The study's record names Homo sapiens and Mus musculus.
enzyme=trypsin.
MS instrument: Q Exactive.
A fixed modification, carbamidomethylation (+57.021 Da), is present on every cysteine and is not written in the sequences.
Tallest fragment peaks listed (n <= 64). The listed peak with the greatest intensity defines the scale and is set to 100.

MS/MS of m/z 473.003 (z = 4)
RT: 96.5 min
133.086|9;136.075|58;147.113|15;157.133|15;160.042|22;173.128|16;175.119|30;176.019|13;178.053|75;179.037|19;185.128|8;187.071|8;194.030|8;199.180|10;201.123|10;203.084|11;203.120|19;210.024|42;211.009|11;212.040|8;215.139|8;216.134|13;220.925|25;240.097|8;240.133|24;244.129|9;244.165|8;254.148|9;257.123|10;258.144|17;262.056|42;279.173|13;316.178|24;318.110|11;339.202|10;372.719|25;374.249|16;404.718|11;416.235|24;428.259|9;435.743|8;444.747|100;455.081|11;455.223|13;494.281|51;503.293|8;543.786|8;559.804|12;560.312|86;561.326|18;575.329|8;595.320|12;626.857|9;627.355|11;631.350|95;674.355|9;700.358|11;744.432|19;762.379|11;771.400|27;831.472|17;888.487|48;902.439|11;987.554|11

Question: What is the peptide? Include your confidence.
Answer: SKQQIDAMVGSLAGEAKR [almost certain, 99%]

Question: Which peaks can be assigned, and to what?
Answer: 175.12 y1 | 374.25 y3 | 503.29 y4 | 560.31 y5 | 631.35 y6 | 316.18 y6²⁺ | 744.43 y7 | 372.72 y7²⁺ | 831.47 y8 | 416.24 y8²⁺ | 888.49 y9 | 444.75 y9²⁺ | 987.55 y10 | 494.28 y10²⁺ | 559.80 y11²⁺ | 595.32 y12²⁺ | 216.13 b2 | 700.36 b6 | 771.40 b7 | 902.44 b8 | 435.74 y9-H2O²⁺ | 455.22 b4-NH3 | 157.13 internal-LA-CO | 173.13 internal-SL-CO | 185.13 internal-LA | 187.07 internal-DA | 201.12 internal-SL | 203.08 internal-AM | 240.13 internal-GSL-H2O | 244.13 internal-VGS | 257.12 internal-QQ | 258.14 internal-GSL | 318.11 internal-DAM

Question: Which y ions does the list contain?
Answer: y1, y3, y4, y5, y6, y7, y8, y9, y10, y11 and y12.

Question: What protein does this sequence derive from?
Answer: Transcription initiation factor TFIID subunit 5 (TAF5, Q15542, Homo sapiens), residues 348 to 365 (other genes whose proteins hold it: 1).

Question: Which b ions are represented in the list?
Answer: b2, b6, b7 and b8.